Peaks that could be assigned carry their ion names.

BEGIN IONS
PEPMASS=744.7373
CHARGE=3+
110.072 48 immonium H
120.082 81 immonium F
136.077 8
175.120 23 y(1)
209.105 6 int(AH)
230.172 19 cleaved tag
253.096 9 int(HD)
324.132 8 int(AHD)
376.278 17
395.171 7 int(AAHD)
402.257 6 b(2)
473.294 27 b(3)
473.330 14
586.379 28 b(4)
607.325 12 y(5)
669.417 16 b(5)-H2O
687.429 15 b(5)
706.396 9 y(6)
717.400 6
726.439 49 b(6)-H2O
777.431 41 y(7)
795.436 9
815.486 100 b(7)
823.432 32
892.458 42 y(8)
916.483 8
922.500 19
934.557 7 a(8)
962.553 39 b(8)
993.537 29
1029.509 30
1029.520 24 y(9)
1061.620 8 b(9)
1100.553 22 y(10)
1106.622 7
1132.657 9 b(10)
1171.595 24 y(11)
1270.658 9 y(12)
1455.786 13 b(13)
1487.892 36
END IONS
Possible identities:
  [+229.1629]-TAAITGAFVAAHDAVSTMLR - 65%
  [+229.1629]-TAAITGAFVAAHDAVATM[+15.9949]LR - 30%
The fragments do not clearly separate these candidates.
Observed mass: 2231.190 Da

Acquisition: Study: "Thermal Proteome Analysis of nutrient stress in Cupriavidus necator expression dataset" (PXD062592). The sample was obtained from Cupriavidus necator H16. The protease used was trypsin. Instrument | Q Exactive. Note that fragments of known charge are reported as if singly charged.